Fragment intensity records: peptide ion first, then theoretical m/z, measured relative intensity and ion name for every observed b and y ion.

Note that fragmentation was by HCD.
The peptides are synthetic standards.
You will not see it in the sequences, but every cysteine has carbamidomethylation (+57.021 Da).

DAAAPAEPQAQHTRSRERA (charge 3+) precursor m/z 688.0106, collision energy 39
187.071	95	b2
246.156	9	y2
258.108	100	b3
329.146	9	b4
375.199	3	y3
531.300	2	y4
570.803	1	y9^2
606.321	2	y10^2
618.332	2	y5
718.877	47	y12^2
766.366	4	b15^2
783.398	11	y13^2
818.917	14	y14^2
844.417	2	b16^2
867.443	55	y15^2
902.962	8	y16^2
938.480	3	y17^2

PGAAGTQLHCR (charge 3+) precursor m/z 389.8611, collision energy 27
155.081	41	b2
175.119	16	y1
226.119	18	b3
236.608	23	y3^2
293.150	9	y4^2
297.156	7	b4
335.150	53	y2
354.177	10	b5
357.179	8	y5^2
407.703	16	y6^2
436.214	45	y7^2
471.732	68	y8^2
472.209	100	y3
507.251	32	y9^2
535.762	87	y10^2
583.283	12	b7
585.293	72	y4
713.351	34	y5
814.399	15	y6
871.420	33	y7
942.457	14	y8

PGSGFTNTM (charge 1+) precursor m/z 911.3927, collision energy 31
155.081	15	b2
242.114	38	b3
251.106	16	y2
299.135	64	b4
365.149	15	y3
446.203	100	b5
466.197	16	y4
547.251	69	b6
613.265	14	y5
661.294	63	b7
762.342	48	b8

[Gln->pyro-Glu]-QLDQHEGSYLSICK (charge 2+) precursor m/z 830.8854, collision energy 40
147.113	23	y1
225.123	6	b2
307.143	100	y2
340.150	10	b3
420.228	10	y3
468.209	2	b4
507.260	14	y4
597.285	1	y10^2
605.268	40	b5
620.344	3	y5
734.310	33	b6
783.407	2	y6
791.332	18	b7
878.364	20	b8
927.460	4	y8
1041.427	11	b9
1056.503	2	y9
1154.511	6	b10
1193.562	2	y10
1241.543	3	b11

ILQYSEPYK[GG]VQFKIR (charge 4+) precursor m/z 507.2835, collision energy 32
175.119	9	y1
227.175	9	b2
282.187	2	y4^2
288.203	6	y2
346.216	1	y5^2
355.234	8	b3
395.750	3	y6^2
416.298	7	y3
431.587	25	y9^3
516.819	15	y7^2
518.297	3	b4
563.366	13	y4
598.351	19	y8^2
605.329	1	b5
646.877	100	y9^2
691.425	17	y5
711.399	3	y10^2
754.915	12	y11^2
790.493	19	y6
836.446	12	y12^2
1032.631	7	y7
1195.695	3	y8
1292.747	3	y9

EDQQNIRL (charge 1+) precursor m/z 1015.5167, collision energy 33
288.203	4	y2
373.135	5	b3
401.287	4	y3
501.194	6	b4
515.330	3	y4
615.237	12	b5
643.389	3	y5
728.321	5	b6
771.447	100	y6
884.422	15	b7
886.474	10	y7

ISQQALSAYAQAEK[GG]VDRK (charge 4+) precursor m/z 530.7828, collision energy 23
201.123	3	b2
303.214	2	y2
386.879	2	y9^3
441.233	9	y10^3
444.749	1	y6^2
457.241	8	b4
464.913	4	y11^3
480.267	5	y7^2
493.923	8	y12^3
528.278	36	b5
531.618	3	y13^3
544.296	12	y8^2
579.815	34	y9^2
640.669	3	y16^3
641.362	8	b6
661.347	52	y10^2
669.680	3	y17^3
696.865	30	y11^2
728.394	2	b7
740.381	100	y12^2
796.923	10	y13^2
799.431	5	b8
832.442	3	y14^2
896.471	2	y15^2

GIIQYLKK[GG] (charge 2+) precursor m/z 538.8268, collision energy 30
171.113	28	b2
261.156	22	y1
284.197	17	b3
389.251	35	y2
397.232	6	y5^2
412.255	4	b4
453.774	24	y6^2
502.335	35	y3
510.316	3	y7^2
575.319	9	b5
665.398	100	y4
688.403	3	b6
793.457	59	y5
906.541	37	y6

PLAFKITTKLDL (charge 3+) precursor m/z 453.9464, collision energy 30
132.102	43	y1
211.144	69	b2
247.129	34	y2
279.176	7	b5^2
282.181	74	b3
335.718	19	b6^2
345.705	7	y6^2
429.250	38	b4
466.295	26	y8^2
488.308	28	y4
500.813	10	b9^2
539.829	12	y9^2
557.345	47	b5
575.348	69	y10^2
589.356	34	y5
614.869	9	b11^2
631.890	52	y11^2
690.403	100	y6
803.487	40	y7
931.582	14	y8

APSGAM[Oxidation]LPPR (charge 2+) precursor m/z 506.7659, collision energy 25
169.097	14	b2
175.119	3	y1
256.129	7	b3
272.172	3	y2
313.151	4	b4
315.176	1	y5^2
350.694	1	y6^2
369.224	32	y3
384.188	5	b5
422.721	9	y8^2
471.247	100	y9^2
482.309	8	y4
531.223	3	b6
629.344	10	y5
644.307	12	b7
700.381	3	y6
757.403	16	y7
844.435	37	y8
941.487	2	y9

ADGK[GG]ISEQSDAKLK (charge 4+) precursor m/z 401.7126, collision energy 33
147.113	34	y1
187.071	46	b2
230.168	24	y4^2
243.619	8	b4^2
244.093	7	b3
260.197	37	y2
287.682	3	y5^2
300.161	20	b5^2
331.198	12	y6^2
343.677	1	b6^2
388.292	26	y3
395.227	8	y7^2
454.253	4	y11^3
459.329	53	y4
459.748	6	y8^2
473.260	2	y12^3
486.231	28	b4
503.264	31	y9^2
559.806	12	y10^2
574.356	41	y5
599.315	5	b5
661.388	100	y6
789.446	36	y7
918.489	11	y8
1005.521	19	y9
1118.605	3	y10

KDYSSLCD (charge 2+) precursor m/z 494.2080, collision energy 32
134.045	53	y1
244.129	14	b2
294.075	100	y2
347.674	2	b6^2
407.193	6	b3
581.257	34	b5
694.341	69	b6
854.371	7	b7

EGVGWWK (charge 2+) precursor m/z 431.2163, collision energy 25
147.113	14	y1
187.071	6	b2
288.650	2	y4^2
333.192	59	y2
338.184	14	y5^2
519.271	20	y3
576.293	100	y4
675.361	8	y5
732.383	6	y6